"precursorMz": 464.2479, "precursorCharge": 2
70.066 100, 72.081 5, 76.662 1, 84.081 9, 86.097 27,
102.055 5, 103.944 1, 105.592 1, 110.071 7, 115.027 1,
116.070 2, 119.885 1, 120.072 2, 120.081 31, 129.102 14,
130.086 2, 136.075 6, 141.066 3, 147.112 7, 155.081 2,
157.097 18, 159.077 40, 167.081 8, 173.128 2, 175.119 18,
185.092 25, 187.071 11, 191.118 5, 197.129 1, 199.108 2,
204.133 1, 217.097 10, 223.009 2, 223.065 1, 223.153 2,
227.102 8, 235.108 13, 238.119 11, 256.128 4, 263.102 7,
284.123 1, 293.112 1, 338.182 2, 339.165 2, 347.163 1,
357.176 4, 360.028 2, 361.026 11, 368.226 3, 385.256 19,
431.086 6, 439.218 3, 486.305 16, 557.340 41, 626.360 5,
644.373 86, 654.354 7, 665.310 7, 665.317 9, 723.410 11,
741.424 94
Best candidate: DAPSATPLR, almost certain, 99%
Molecular formula: C39H66N12O14; Theoretical neutral mass: 926.4821 Da; Error: -1.0 ppm; Cleavages seen: 6 of 8; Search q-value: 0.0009; From protein: Maleylacetoacetate isomerase (BJF96_g5659, A0A2J8C1H7); Residues: 67-75; Precursor neutral mass: 926.481 Da
Peak labels: 70.066 (immonium P), 86.097 (immonium L/I), 157.097 (int(PS-CO)), 159.077 (a2), 167.081 (int(PS-H2O)), 175.119 (y1), 185.092 (int(PS)), 187.071 (b2), 199.108 (int(TP)), 256.128 (a3), 284.123 (b3), 357.176 (int(PSAT)), 368.226 (y3-NH3), 385.256 (y3), 486.305 (y4), 557.340 (y5), 626.360 (y6-H2O), 644.373 (y6), 723.410 (y7-H2O), 741.424 (y7)

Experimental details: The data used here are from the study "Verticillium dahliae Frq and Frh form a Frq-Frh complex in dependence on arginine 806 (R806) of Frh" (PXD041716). Organism of origin: Verticillium dahliae JR2. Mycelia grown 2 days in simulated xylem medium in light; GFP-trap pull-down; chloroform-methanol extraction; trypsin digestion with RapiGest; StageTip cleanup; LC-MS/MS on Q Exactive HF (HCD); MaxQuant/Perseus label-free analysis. Experimental condition: strain: JR2; material: mycelium; medium: simulated xylem medium; time: 2 days; extract: GFP pull-down eluate. Protease used: trypsin. MS/MS acquired on Q Exactive HF. The peak lists were processed by MaxQuant, which moves fragments of known charge to their 1+ m/z.